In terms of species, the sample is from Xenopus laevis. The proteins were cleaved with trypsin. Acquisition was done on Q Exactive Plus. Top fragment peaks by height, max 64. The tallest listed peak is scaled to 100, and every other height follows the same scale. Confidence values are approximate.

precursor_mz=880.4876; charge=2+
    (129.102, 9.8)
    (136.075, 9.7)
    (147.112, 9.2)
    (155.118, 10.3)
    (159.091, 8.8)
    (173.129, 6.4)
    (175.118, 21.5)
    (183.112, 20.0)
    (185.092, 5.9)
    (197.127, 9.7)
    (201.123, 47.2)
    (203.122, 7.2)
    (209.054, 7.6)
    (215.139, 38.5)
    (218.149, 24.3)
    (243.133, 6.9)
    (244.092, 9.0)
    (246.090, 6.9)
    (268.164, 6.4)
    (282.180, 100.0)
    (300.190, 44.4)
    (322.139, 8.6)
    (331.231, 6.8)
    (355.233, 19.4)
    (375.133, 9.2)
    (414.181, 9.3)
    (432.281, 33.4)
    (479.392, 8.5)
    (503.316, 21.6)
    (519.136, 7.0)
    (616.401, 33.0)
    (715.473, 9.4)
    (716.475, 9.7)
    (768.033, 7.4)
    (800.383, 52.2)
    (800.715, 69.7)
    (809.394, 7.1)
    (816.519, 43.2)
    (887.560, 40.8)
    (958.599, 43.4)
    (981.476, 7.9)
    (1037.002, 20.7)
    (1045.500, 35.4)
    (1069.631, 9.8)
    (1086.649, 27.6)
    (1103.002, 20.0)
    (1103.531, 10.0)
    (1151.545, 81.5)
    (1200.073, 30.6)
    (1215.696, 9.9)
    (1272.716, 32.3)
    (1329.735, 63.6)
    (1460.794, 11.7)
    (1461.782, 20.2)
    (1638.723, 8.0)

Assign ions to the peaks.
{"y(1) +K": 147.11, "y(2) +A": 218.15, "y(3) +I": 331.23, "y(4) +T": 432.28, "y(5) +A": 503.32, "y(6) +L": 616.40, "y(7) +V": 715.47, "y(8) +T": 816.52, "y(9) +A": 887.56, "y(10) +A": 958.60, "y(11) +Q": 1086.65, "y(12) +E": 1215.70, "y(13) +G": 1272.72, "y(14) +G": 1329.74, "y(15) +M": 1460.79, "b(2) +IS": 201.12, "b(3) +V": 300.19, "b(11)": 1045.50, "y(1)-H2O": 129.10, "y(11)-NH3": 1069.63, "b(2)-H2O": 183.11, "b(3)-H2O": 282.18, "a(2)": 173.13, "TI-H2O internal": 197.13, "TI internal": 215.14, "GGE internal": 244.09, "MGG internal": 246.09, "MGGE internal": 375.13}

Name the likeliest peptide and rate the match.
ISVMGGEQAATVLATIAK
Certainty: 99%

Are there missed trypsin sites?
None were missed.

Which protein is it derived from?
Methylcrotonoyl-CoA carboxylase beta chain, mitochondrial (mccc2.S, A2VD97), residues 469 to 486; the same sequence is also encoded elsewhere (other genes: 2).

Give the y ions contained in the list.
y1, y2, y3, y4, y5, y6, y7, y8, y9, y10, y11, y12, y13, y14 and y15.